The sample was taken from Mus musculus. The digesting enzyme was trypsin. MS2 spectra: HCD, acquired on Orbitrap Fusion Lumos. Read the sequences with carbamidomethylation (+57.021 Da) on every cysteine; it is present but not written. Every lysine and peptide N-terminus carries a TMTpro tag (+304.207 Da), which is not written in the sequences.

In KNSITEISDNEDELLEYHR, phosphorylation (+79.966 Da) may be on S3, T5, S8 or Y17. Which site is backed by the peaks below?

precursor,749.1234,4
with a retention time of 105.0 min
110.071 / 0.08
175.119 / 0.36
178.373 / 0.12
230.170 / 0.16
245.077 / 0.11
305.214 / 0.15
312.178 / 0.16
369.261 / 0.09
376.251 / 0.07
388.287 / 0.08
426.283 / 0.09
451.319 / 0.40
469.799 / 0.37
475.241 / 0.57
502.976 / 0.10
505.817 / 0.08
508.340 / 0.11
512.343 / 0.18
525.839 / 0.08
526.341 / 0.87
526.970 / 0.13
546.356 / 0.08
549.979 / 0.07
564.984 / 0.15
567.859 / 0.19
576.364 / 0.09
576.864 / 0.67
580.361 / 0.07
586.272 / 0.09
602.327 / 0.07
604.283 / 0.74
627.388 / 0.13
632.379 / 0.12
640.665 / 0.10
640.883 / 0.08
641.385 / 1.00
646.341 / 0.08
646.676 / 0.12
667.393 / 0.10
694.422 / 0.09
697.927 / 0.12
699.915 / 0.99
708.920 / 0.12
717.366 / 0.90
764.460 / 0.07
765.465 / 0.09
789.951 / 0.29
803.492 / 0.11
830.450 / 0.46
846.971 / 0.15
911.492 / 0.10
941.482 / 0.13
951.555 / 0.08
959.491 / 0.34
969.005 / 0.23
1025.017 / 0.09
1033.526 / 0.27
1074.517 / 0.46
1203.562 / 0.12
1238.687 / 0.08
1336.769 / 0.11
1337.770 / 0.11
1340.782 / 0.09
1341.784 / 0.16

The modification is placed on S8, which gives KNSITEIS(ph)DNEDELLEYHR. b5++ at 576.864, b6++ at 641.385 and b7++ at 697.927 can be explained by S8 but not by T5. On the basis of b4++ at 526.341, b5++ at 576.864 and b6++ at 641.385, the site that fits is S8, not S3. Putting the modification on S8 matches y3+ at 475.241, y4+ at 604.283 and y5+ at 717.366; putting it on Y17 does not.

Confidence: 98%
Matched peaks: b6++ at 641.385 | y5+ at 717.366 | b4++ at 526.341 | y4+ at 604.283 | b5++ at 576.864 | y3+ at 475.241 | y6+ at 830.450 | y8+ at 1074.517 | b3++ at 469.799 | y1+ at 175.119 | y7+ at 959.491 | b9-H3PO4++ at 789.951 | b13-H3PO4++ at 1033.526 | b12-H3PO4++ at 969.005 | b5-H2O++ at 567.859 | y2+ at 312.178 | b10-H3PO4++ at 846.971 | intact tag at 305.214 | y7-H2O+ at 941.482 | b7++ at 697.927 | y9+ at 1203.562 | b6-H2O++ at 632.379 | ED internal at 245.077 | b11-H3PO4++ at 911.492 | b1++ at 369.261 | b2++ at 426.283 | y4-H2O+ at 586.272 | immonium H at 110.071